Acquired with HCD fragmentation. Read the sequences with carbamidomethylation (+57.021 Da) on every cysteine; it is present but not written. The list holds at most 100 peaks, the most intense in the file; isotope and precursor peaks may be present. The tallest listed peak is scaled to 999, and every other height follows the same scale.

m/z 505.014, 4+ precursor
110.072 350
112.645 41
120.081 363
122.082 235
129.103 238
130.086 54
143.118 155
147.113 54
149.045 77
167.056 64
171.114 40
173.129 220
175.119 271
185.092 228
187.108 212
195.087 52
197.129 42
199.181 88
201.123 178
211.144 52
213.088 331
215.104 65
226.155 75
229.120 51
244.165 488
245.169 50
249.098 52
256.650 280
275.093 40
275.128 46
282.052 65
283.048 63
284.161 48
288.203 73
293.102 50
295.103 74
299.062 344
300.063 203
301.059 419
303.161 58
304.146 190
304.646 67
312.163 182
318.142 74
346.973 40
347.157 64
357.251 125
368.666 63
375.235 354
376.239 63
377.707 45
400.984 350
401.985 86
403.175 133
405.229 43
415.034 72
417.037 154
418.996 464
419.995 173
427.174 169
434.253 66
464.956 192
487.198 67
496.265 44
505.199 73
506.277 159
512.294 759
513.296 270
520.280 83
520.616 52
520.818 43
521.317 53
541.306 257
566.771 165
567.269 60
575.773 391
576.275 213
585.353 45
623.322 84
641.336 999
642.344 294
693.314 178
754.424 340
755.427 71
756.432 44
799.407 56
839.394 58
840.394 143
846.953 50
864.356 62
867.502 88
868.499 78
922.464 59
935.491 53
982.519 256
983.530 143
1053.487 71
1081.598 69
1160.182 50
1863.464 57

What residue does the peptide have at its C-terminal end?
Arginine, written R.

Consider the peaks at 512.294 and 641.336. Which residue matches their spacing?
For a gap of 129.042, the match is glutamate (E), with residue mass 129.043.

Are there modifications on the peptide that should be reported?
No.

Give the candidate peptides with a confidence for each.
PDVEGHTSIVDLIEHSIR 99%

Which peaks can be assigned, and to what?
imm. H at 110.07, internal-SI-CO at 173.13, y1 at 175.12, a2 at 185.09, internal-DV-CO at 187.11, internal-GH at 195.09, internal-SI at 201.12, b2 at 213.09, internal-DV at 215.10, internal-VE at 229.12, y4^2 at 256.65, a3 at 284.16, y2 at 288.20, y5-H2O^2 at 312.16, b6^2 at 318.14, b7^2 at 368.67, y3 at 375.24, y3 isotope at 376.24, b8-H2O^2 at 403.18, y7^2 at 434.25, y4 at 512.29, y4 isotope at 513.30, y9^2 at 541.31, b11-H2O^2 at 566.77, b11-H2O^2 isotope at 567.27, b11^2 at 575.77, b11^2 isotope at 576.28, y5-H2O at 623.32, y5 at 641.34, y5 isotope at 642.34, y6 at 754.42, y6 isotope at 755.43, y6 2nd isotope at 756.43, y7 at 867.50, y7 isotope at 868.50, y8 at 982.52, y8 isotope at 983.53, y9 at 1081.60

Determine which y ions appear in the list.
y1, y2, y3, y4, y5, y6, y7, y8 and y9.

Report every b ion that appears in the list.
b2, b6, b7 and b11.